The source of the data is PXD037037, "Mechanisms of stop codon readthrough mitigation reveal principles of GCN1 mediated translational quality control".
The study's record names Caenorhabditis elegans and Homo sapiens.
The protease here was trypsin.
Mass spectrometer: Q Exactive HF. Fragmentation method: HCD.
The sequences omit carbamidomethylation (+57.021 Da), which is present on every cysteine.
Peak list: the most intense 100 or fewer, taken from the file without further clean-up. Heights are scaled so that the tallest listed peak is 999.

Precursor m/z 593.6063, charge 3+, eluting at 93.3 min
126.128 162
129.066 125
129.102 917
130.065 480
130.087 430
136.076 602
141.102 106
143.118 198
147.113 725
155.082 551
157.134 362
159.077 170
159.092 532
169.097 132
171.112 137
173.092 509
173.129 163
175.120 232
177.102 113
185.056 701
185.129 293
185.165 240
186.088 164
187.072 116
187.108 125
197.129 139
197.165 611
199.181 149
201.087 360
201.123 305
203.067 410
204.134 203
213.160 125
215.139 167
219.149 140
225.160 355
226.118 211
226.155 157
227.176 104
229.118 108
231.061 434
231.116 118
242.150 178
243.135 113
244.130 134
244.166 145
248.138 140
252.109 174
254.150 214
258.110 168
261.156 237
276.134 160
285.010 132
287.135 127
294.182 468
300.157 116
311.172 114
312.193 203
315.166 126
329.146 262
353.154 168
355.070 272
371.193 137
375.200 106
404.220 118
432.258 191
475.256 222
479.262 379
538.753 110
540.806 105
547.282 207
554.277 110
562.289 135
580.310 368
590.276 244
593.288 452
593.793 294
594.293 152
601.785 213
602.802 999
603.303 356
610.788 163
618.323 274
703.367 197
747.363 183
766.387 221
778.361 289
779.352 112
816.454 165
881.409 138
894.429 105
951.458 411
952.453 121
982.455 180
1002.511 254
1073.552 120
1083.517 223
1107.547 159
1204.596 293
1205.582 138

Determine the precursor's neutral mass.
That works out to 1777.797 Da: (m/z − 1.00728) × 3.

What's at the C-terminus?
K (lysine).

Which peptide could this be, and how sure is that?
* DDITNHTTDWTGQFK [0.99]

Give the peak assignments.
147.113 y1, 294.182 y2, 479.262 y4, 580.310 y5, 766.387 y6, 881.409 y7, 982.455 y8, 1083.517 y9, 610.788 y10^2, 231.061 b2, 129.102 y1-H2O, 130.087 y1-NH3, 601.785 y10-H2O^2, 203.067 a2, 287.135 internal TGQ, 353.154 internal TNH, 159.092 W immonium

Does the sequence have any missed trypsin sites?
The peptide contains none.

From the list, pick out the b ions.
b2.

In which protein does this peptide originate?
D-2-hydroxyglutarate dehydrogenase, mitochondrial (dhgd-1, G5EE46, Caenorhabditis elegans), residues 50 to 64.